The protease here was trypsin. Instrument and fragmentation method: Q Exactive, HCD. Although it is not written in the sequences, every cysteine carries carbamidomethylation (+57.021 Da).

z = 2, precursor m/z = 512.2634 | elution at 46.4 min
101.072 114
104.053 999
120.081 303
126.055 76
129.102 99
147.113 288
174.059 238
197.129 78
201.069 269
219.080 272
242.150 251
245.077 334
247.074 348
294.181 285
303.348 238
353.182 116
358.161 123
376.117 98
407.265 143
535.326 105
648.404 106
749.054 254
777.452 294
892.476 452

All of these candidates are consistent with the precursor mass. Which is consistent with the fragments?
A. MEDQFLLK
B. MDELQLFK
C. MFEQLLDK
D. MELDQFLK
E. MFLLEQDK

B, MDELQLFK. Matches among the b and y ions: 4 for A, 9 for B, 2 for C, 4 for D and 2 for E.

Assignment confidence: 99%
Fragment ions: 147.113: y(1), 294.181: y(2), 407.265: y(3), 535.326: y(4), 648.404: y(5), 777.452: y(6), 892.476: y(7), 247.074: b(2), 376.117: b(3), 129.102: y(1)-H2O, 219.080: a(2), 242.150: internal-LQ, 245.077: internal-DE, 358.161: internal-DEL, 101.072: immonium Q, 104.053: immonium M, 120.081: immonium F